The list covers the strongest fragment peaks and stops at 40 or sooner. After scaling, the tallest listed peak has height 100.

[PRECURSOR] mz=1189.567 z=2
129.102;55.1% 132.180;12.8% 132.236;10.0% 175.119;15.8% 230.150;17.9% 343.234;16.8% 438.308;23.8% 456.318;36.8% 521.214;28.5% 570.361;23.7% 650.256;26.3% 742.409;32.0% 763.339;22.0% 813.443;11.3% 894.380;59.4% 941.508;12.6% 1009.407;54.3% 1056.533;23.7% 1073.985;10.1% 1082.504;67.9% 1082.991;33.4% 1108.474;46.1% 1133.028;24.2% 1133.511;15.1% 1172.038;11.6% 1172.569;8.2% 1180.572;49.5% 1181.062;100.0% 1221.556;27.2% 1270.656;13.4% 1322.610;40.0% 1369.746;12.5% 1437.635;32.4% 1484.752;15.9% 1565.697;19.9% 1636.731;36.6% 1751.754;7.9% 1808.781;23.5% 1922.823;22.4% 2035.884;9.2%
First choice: ITKLNGDAQDTIVDMLENCER (99%)
Mods: none
Explained intensity: 85%
Protein match: Uncharacterized protein (Amuc_1213, B2URF3)
Location: 88-108
Neutral mass: 2377.119 Da
Fragment matches:
mz,ion
175.12,y1 +R
521.21,y4 +NCE
650.26,y5 +E
763.34,y6 +L
894.38,y7 +M
1009.41,y8 +D
1108.47,y9 +V
1221.56,y10 +I
1322.61,y11 +T
1437.64,y12 +D
1565.70,y13 +Q
1636.73,y14 +A
1751.75,y15 +D
1808.78,y16 +G
1922.82,y17 +N
1082.50,y19(2+) +KL
1133.03,y20(2+) +T
343.23,b3 +ITK
456.32,b4 +L
570.36,b5 +N
742.41,b7 +GD
813.44,b8 +A
941.51,b9 +Q
1056.53,b10 +D
1270.66,b12 +TI
1484.75,b14 +VD
1073.99,y19-NH3(2+)
438.31,b4-H2O
1180.57,precursor-H2O(2+)
1181.06,precursor-NH3(2+)
230.15,int TK

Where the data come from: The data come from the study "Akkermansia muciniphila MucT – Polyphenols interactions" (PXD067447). The sample was taken from Akkermansia muciniphila ATCC BAA-835. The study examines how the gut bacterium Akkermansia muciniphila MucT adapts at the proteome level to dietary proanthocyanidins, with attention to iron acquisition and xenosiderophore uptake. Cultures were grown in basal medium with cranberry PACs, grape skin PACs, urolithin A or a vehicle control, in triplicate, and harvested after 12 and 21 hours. Protein digestion was performed with trypsin. Fragmentation: HCD; instrument: Orbitrap Exploris 480.